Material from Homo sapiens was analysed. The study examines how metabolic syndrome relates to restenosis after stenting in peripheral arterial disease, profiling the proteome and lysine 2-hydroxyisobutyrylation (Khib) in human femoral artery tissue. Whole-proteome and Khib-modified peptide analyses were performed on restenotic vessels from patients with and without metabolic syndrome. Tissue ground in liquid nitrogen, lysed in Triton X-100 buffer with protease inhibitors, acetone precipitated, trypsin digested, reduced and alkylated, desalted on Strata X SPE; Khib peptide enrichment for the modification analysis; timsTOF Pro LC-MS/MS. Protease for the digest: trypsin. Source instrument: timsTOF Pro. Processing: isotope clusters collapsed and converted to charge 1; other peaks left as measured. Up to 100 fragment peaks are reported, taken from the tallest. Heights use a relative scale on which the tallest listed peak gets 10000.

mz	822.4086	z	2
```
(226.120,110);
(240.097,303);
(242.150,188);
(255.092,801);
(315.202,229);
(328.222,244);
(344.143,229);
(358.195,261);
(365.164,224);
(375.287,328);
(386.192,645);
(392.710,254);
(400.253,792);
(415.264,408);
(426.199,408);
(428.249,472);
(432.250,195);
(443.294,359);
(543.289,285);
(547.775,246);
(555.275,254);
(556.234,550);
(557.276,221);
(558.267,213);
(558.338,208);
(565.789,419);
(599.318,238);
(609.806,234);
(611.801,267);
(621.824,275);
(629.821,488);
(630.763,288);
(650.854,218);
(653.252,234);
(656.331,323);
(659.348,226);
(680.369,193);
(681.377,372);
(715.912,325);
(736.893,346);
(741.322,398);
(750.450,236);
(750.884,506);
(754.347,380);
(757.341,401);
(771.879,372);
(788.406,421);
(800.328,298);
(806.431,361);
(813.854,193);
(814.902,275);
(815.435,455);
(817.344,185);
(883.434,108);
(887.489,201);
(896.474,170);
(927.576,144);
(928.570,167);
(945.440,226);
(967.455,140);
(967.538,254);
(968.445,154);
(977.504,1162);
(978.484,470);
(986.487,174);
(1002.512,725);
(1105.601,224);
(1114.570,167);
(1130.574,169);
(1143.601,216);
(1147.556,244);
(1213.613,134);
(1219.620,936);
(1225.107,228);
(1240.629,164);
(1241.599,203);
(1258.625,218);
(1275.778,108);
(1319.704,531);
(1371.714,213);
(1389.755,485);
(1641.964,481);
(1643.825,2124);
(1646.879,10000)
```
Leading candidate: [Acetyl]-TELQQDVEDTKPAK
Assignment confidence: firm
Modifications: acetylation on the N-terminus | Elemental formula: C69H114N18O28 | Theoretical neutral mass: 1642.8050 Da | Mass error: -1.4 ppm | Share of listed intensity explained: 21% | Precursor neutral mass: 1642.803 Da
Matched peaks:
mz,ion
315.20,y(3)
443.29,y(4)
788.41,y(7)
887.49,y(8)
1002.51,y(9)
1130.57,y(10)
565.79,y(10)^2
1258.63,y(11)
629.82,y(11)^2
1371.71,y(12)
750.88,y(13)^2
386.19,b(3)
757.34,b(6)
557.28,y(10)-NH3^2
1240.63,y(11)-H2O
1241.60,y(11)-NH3
967.46,b(8)-H2O
358.20,a(3)
1643.83,precursor